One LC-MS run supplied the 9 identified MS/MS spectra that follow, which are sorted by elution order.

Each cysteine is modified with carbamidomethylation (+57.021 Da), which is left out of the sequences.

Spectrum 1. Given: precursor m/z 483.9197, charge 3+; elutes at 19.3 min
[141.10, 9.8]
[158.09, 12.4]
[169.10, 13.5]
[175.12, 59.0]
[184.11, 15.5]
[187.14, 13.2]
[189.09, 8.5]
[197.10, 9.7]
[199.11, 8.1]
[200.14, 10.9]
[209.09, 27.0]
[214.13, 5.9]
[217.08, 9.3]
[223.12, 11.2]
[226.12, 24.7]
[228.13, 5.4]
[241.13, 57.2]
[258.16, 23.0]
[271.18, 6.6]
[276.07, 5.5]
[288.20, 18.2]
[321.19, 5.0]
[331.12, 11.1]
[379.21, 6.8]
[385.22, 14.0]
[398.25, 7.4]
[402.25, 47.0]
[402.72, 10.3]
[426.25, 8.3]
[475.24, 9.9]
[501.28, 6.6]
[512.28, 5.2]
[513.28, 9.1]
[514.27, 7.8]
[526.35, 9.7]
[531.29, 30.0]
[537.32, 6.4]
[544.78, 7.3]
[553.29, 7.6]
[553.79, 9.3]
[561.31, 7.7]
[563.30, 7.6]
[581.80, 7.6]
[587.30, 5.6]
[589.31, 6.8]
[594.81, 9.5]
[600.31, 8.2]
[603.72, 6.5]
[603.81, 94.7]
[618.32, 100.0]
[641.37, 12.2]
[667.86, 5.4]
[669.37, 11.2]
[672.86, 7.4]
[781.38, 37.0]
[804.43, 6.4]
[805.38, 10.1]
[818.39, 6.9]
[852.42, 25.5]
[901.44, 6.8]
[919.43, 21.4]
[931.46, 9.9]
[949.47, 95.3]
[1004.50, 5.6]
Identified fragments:
mz,ion
141.10,int PA-CO
158.09,y1-NH3
169.10,int PA
175.12,y1
189.09,int SE-CO
200.14,int NI-CO
217.08,int SE
226.12,b2-H2O
228.13,int NI
258.16,int TR
271.18,y2-NH3
288.20,y2
331.12,int SEN
385.22,y3-NH3
402.25,y3
426.25,int TRPA
475.24,y8(2+)
501.28,b4
513.28,y4-H2O
531.29,y4
544.78,y9-NH3(2+)
553.29,y9(2+)
553.79,y9(2+) iso1
594.81,y10-H2O(2+)
600.31,y5-H2O
603.81,y10(2+)
618.32,y5
641.37,a6
667.86,y11(2+)
669.37,b6
781.38,y6
852.42,y7
931.46,y8-H2O
949.47,y8
Proposed peptide: DKTRPAYSENIR
Probability: 99%
PTMs: none | Molecular formula: C61H100N20O21 | Mass error: +0.1 ppm | Intensity explained: 71% | Protein match: Pentafunctional AROM polypeptide (MMYC01_210504, A0A175VQK6)

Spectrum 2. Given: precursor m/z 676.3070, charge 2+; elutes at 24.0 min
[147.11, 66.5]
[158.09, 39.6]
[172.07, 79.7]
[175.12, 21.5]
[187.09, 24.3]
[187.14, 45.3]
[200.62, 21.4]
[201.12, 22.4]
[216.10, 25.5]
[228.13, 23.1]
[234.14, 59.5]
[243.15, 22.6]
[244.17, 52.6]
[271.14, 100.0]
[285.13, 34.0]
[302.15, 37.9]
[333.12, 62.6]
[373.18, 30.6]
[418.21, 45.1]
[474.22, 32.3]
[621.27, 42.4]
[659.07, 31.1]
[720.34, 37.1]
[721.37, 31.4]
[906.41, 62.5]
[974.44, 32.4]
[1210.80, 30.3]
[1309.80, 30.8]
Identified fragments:
mz,ion
147.11,y1
158.09,a2
234.14,y2
333.12,b3
474.22,y4-H2O
720.34,y6
906.41,y8
Proposed peptide: NAM[+15.9949]LGEVEEESK
Probability: 99%
PTMs: oxidation on M3 | Molecular formula: C54H90N14O24S | Mass error: +1.6 ppm | Intensity explained: 31% | Protein match: Ribosomal protein L19 (MMYC01_202658, A0A175WD33)

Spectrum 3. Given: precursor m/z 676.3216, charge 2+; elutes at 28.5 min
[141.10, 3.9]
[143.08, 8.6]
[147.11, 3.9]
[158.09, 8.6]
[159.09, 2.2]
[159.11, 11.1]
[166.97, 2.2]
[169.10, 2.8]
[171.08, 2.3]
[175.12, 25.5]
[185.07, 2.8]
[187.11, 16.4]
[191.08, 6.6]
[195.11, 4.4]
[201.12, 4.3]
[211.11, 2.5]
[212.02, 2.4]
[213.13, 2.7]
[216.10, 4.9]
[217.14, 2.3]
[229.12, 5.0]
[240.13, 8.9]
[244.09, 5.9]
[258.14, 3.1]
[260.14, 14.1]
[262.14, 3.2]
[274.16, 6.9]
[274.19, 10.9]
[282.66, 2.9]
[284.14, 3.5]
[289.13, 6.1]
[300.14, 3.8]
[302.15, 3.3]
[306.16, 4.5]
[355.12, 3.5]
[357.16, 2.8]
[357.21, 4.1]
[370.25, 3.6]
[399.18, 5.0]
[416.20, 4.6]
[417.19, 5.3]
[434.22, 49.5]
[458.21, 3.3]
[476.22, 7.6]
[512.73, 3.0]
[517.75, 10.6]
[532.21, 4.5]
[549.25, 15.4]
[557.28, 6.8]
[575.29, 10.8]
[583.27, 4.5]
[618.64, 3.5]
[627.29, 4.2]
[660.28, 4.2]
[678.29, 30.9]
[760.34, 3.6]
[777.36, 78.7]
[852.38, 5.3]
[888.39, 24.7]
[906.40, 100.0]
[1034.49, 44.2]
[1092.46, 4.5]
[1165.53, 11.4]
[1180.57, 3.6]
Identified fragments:
mz,ion
158.09,y1-NH3
159.11,a2
169.10,b2-H2O
175.12,y1
187.11,b2
201.12,int EV-CO
211.11,int EV-H2O
216.10,int DQ-CO
229.12,int EV
240.13,int KE-H2O
244.09,int DQ
258.14,int KE
260.14,int MK
289.13,y2-NH3
300.14,b3-H2O
306.16,y2
357.21,int KEV
417.19,y3-NH3
434.22,y3
476.22,int SMKE
517.75,y8(2+)
549.25,y4
557.28,b5-H2O
575.29,b5
583.27,y9(2+)
660.28,y5-H2O
678.29,y5
760.34,y6-NH3
777.36,y6
888.39,y7-H2O
906.40,y7
1034.49,y8
1165.53,y9
Proposed peptide: VSMKEVEDQMR
Probability: 99%
PTMs: none | Molecular formula: C54H94N16O20S2 | Mass error: +1.1 ppm | Intensity explained: 81%

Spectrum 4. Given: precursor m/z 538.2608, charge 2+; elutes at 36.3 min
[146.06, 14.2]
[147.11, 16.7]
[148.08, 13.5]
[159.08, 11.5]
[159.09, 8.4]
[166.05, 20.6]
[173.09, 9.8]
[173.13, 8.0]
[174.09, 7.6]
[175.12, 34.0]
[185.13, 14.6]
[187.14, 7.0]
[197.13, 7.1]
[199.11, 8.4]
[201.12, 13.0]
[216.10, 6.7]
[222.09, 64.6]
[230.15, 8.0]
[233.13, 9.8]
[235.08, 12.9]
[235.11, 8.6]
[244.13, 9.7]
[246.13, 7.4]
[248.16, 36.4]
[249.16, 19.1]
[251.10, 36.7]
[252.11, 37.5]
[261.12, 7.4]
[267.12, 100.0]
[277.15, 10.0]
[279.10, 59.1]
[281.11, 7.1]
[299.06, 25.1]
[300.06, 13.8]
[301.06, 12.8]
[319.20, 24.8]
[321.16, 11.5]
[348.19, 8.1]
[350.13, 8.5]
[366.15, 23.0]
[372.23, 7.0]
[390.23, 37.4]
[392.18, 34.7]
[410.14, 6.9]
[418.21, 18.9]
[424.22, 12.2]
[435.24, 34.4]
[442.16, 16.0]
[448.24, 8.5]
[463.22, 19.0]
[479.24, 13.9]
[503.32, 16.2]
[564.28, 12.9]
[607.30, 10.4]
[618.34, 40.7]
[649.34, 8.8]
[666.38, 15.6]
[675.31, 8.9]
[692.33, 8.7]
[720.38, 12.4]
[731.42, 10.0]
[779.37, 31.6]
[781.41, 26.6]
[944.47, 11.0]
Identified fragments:
mz,ion
147.11,y1
230.15,y2-H2O
244.13,int AAT
248.16,y2
267.12,a2
319.20,y3
348.19,int YLA
372.23,y4-H2O
390.23,y4
392.18,int DYL
410.14,b3
442.16,int YDY
463.22,int DYLA
503.32,y5
666.38,y6
781.41,y7
944.47,y8
Proposed peptide: MYDYLAATK
Probability: 99%
PTMs: none | Molecular formula: C49H74N10O15S | Mass error: +1.4 ppm | Intensity explained: 33% | Protein match: Aconitate hydratase, mitochondrial (MMYC01_203991, A0A175W3J0)

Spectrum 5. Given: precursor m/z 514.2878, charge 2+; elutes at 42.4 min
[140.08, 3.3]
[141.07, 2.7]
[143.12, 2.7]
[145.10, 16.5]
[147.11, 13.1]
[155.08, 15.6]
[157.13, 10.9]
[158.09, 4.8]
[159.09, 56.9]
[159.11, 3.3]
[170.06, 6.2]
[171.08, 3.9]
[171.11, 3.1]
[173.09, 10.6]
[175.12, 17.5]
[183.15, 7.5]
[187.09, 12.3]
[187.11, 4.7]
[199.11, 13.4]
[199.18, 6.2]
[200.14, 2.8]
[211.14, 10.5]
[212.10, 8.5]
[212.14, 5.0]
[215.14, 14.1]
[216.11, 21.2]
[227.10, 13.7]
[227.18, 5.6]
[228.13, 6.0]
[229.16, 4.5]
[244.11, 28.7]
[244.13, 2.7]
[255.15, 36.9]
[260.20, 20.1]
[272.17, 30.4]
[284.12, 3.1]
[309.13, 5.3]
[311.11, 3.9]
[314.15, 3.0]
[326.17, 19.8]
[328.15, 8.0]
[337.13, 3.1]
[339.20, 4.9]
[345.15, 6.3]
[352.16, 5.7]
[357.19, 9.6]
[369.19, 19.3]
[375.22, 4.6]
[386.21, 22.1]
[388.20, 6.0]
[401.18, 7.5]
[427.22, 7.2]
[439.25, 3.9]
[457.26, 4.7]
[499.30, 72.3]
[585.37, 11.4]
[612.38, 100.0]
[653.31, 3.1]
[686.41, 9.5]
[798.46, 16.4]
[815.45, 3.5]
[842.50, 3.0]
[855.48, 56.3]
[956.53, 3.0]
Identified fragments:
mz,ion
145.10,a2
155.08,b2-H2O
158.09,y1-NH3
159.09,immonium W
173.09,b2
175.12,y1
199.18,int LI-CO
212.10,b3-H2O
216.11,int GW-CO
227.18,int LI
228.13,int IN
244.11,int GW
255.15,y2-NH3
272.17,y2
345.15,int TGW
357.19,int GWL
369.19,y3-NH3
386.21,y3
499.30,y4
612.38,y5
798.46,y6
855.48,y7
956.53,y8
Proposed peptide: ATGWLINPR
Probability: 99%
PTMs: none | Molecular formula: C47H74N14O12 | Mass error: -0.0 ppm | Intensity explained: 67% | Protein match: methionine--tRNA ligase (MMYC01_204748, A0A175W5W1)

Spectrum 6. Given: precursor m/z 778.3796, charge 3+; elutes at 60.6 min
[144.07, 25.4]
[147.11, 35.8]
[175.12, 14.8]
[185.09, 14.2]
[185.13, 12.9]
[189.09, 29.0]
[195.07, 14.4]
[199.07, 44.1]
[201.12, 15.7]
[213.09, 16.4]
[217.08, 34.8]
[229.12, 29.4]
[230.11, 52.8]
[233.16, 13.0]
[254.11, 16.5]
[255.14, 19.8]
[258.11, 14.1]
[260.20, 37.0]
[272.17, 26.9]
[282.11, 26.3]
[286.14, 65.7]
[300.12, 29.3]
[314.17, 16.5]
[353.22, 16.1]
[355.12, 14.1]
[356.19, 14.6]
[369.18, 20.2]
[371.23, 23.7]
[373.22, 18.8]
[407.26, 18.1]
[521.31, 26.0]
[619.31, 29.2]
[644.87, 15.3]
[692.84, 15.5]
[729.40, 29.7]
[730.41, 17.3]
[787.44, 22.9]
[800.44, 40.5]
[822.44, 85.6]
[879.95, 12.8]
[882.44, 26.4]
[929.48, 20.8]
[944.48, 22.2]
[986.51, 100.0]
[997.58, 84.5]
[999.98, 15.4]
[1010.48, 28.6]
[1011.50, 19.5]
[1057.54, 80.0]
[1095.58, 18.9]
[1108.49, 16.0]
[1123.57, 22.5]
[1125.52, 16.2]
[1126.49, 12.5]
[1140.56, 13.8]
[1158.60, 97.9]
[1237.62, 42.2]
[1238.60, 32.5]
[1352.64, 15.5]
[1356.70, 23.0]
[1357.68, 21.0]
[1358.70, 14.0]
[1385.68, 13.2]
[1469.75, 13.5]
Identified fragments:
mz,ion
147.11,y1
189.09,a2
199.07,b2-H2O
217.08,b2
258.11,int EAG
260.20,y2
300.12,b3-H2O
356.19,int AGLN
373.22,y7-NH3(2+)
407.26,y3
521.31,y4
644.87,y12(2+)
822.44,y15(2+)
879.95,y16(2+)
944.48,y17(2+)
999.98,y18-NH3(2+)
Proposed peptide: DTTQEDPEEVRAAEAGLNFIK
Probability: 90%
PTMs: none | Molecular formula: C99H157N27O38 | Mass error: -0.6 ppm | Intensity explained: 25% | Protein match: Succinate--CoA ligase [ADP-forming] subunit beta, mitochondrial (MMYC01_200763, A0A175WI77)

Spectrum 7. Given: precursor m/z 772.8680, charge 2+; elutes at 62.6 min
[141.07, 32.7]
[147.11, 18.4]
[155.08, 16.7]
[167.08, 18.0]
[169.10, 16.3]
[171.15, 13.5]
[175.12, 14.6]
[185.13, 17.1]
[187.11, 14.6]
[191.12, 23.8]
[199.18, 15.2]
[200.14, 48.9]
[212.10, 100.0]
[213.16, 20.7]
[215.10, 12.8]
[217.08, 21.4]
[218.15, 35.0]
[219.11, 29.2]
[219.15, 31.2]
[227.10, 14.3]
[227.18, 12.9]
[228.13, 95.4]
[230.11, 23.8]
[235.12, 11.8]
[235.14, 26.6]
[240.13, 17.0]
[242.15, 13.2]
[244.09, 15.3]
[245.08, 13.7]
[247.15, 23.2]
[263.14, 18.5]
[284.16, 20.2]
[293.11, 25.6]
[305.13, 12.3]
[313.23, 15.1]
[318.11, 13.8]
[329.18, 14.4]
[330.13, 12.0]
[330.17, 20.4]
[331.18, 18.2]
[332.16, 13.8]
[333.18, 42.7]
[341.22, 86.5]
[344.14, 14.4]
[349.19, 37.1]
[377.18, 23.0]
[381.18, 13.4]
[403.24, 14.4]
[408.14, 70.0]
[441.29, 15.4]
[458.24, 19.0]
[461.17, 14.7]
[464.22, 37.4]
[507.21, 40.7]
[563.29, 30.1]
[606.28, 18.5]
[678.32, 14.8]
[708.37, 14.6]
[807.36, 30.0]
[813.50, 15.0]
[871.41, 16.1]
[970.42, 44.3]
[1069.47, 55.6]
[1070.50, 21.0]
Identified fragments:
mz,ion
141.07,b2-H2O
147.11,y1
200.14,y2-H2O
212.10,b3-H2O
218.15,y2
230.11,b3
318.11,int MDA
333.18,y3
349.19,a4
377.18,b4
408.14,int YED
458.24,b5-H2O
461.17,int DVMD
464.22,y4
507.21,int VYED
563.29,y5
678.32,y6
807.36,y7
970.42,y8
1069.47,y9
Proposed peptide: GTAFVVYEDVMDAK
Probability: 99%
PTMs: none | Molecular formula: C69H105N15O23S | Mass error: -0.9 ppm | Intensity explained: 45% | Protein match: Splicing factor 3B subunit 6-like protein (MMYC01_202597, A0A175WAH8)

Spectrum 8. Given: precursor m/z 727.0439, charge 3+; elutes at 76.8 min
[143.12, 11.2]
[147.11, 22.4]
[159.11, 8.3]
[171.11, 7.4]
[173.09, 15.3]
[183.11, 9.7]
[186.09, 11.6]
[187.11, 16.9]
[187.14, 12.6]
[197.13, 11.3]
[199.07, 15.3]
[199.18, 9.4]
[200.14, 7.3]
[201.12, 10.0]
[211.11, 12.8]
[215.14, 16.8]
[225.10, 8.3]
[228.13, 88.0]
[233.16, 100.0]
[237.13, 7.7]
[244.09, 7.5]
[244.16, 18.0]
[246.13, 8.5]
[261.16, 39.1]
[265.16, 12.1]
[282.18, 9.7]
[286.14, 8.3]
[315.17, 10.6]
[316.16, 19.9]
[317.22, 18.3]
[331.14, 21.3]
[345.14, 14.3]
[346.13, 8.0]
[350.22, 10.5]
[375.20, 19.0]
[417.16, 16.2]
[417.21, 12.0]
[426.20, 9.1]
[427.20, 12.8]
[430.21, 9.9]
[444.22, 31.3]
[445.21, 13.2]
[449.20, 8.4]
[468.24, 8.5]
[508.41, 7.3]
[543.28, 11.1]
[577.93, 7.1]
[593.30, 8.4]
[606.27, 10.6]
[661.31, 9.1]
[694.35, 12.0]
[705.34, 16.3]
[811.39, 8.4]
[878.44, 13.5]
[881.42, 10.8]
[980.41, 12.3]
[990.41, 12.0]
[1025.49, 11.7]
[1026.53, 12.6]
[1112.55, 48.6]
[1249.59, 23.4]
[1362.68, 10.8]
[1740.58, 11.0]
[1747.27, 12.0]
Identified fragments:
mz,ion
147.11,y1
159.11,y3(2+)
233.16,a2
244.09,int AGD
261.16,b2
315.17,int NSL
317.22,y3
345.14,int TAGD
350.22,int VIH
878.44,y8
1025.49,y9
1112.55,y10
1249.59,y11
1362.68,y12
Proposed peptide: FIITAGDVIHSFSCNSLGIK
Probability: 90%
PTMs: only the fixed ones | Molecular formula: C98H155N25O29S | Mass error: -2.0 ppm | Intensity explained: 33% | Protein match: Cytochrome c oxidase subunit 2 (cox2, I6NM95)

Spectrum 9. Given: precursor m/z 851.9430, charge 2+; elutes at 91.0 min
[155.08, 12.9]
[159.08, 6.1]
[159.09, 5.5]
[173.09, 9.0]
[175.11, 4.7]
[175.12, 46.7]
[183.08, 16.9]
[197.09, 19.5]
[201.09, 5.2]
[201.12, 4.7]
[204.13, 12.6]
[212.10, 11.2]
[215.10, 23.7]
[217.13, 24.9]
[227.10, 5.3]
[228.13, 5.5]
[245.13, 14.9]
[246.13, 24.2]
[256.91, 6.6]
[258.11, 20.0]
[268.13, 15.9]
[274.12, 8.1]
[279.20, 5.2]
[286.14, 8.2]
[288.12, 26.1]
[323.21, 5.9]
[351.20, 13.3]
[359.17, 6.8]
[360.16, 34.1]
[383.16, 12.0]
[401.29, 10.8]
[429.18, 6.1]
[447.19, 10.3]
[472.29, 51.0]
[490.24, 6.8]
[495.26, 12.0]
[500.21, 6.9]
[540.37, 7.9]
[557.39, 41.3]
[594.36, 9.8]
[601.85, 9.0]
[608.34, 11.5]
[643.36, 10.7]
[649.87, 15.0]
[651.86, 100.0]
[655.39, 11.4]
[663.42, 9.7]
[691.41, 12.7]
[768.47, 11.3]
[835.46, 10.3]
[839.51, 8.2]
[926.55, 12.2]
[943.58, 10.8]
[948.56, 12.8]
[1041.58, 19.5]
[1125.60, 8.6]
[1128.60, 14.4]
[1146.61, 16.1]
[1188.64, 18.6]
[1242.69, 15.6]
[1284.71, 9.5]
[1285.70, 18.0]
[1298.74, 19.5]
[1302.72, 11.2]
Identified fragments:
mz,ion
155.08,int TA-H2O
159.08,int SA
173.09,int TA
175.12,y1
197.09,b2-H2O
215.10,b2
217.13,int PF-CO
245.13,int PF
268.13,b3-H2O
286.14,b3
288.12,int TAD
360.16,int DPF
383.16,b4-H2O
447.19,int PFDS
472.29,y8(2+)
540.37,y4-NH3
557.39,y4
651.86,y11(2+)
655.39,y5-NH3
768.47,y6-NH3
839.51,y7-NH3
926.55,y8-NH3
1041.58,y9-NH3
1188.64,y10-NH3
1284.71,y11-H2O
1285.70,y11-NH3
1302.72,y11
Proposed peptide: [+42.0106]-ATADPFDSALDLLRR
Probability: 90%
PTMs: acetylation on the N-terminus | Molecular formula: C74H119N21O25 | Mass error: +1.7 ppm | Intensity explained: 60% | Protein match: F-actin-capping protein subunit beta (MMYC01_202322, A0A175WDZ5)

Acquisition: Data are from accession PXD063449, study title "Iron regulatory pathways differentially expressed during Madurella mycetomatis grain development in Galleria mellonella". organism=Madurella mycetomatis. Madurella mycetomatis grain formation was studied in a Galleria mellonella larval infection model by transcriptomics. Recorded for this sample: strain: MM55; material: mycelia; treatment: iron limitation; time: 7 days; medium: iron-deplete yeast nitrogen base with glucose and glutamine, pH 6.5; extract: SDS lysate, FASP tryptic digest. Digestion was done with trypsin. MS/MS on Q Exactive, fragmentation by HCD.